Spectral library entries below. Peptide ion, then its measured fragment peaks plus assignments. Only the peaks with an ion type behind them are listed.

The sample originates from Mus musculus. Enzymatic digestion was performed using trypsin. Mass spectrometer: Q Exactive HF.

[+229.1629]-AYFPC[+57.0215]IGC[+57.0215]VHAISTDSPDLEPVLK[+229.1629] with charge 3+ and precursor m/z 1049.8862
110.072 100 immonium H
120.081 9 immonium F
133.043 10 immonium C(cam)
136.076 4 immonium Y
169.134 4 internal-PV-CO
181.109 6 internal-HA-CO
197.129 5 internal-PV
209.104 15 internal-HA
209.140 4 internal-VH-CO
213.087 10 internal-PD
230.171 84 intact tag
237.135 4 internal-VH
258.091 7 internal-PC[+57.0215]
273.213 10 a_1
301.208 22 b_1
308.173 5 internal-VHA
326.171 5 internal-PDL
376.276 58 y_1
436.277 7 a_2
455.216 5 internal-PDLE
464.271 33 b_2
489.361 35 y_2
583.346 12 a_3
588.228 4 internal-PC[+57.0215]IGC[+57.0215]
588.429 5 y_3
611.341 62 b_3
685.482 82 y_4
717.848 24 b_10(2+)
753.366 11 b_11(2+)
796.514 5 y_5-H2O
814.526 9 y_5
840.429 6 a_5
868.425 31 b_5
927.610 9 y_6
953.513 6 a_6
981.508 13 b_6
1038.530 16 b_7
1139.691 9 y_8
1170.565 9 a_8
1198.562 25 b_8
1226.723 5 y_9
1269.635 4 a_9
1297.629 23 b_9
Assignment confidence: almost certain

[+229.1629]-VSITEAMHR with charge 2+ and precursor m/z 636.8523
102.056 3 immonium E
104.053 3 immonium M
110.072 84 immonium H
112.087 7 immonium R-NH3
158.092 14 y_1-NH3
175.119 73 y_1
230.170 100 intact tag
231.098 2 internal-TE
269.108 9 internal-MH
295.151 23 y_2-NH3
301.244 26 a_1
302.135 6 internal-TEA
312.177 10 y_2
329.239 28 b_1
340.145 2 internal-AMH
388.275 3 a_2
416.271 24 b_2
426.192 6 y_3-NH3
431.215 5 internal-SITE
443.219 3 y_3
497.230 6 y_4-NH3
501.361 7 a_3
514.256 22 y_4
529.354 11 b_3
612.393 5 b_4-H2O
630.404 13 b_4
643.297 3 y_5
731.452 10 a_5
741.435 8 b_5-H2O
744.344 8 y_6
759.447 49 b_5
802.488 5 a_6
830.483 46 b_6
857.430 5 y_7
926.454 3 y_8-H2O
933.523 3 a_7
944.465 21 y_8
961.527 14 b_7
Assignment confidence: almost certain

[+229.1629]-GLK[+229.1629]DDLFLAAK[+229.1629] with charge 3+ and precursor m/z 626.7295
120.081 33 immonium F
230.171 92 intact tag
287.192 6 b_1
372.281 7 a_2
376.276 78 y_1
400.277 16 b_2
436.784 16 b_4(2+)
447.313 26 y_2
494.298 100 b_5(2+)
518.351 28 y_3
550.842 17 b_6(2+)
624.375 20 b_7(2+)
631.435 16 y_4
680.915 9 b_8(2+)
716.436 11 b_9(2+)
778.503 9 y_5
891.589 11 y_6
987.593 13 b_5
Assignment confidence: almost certain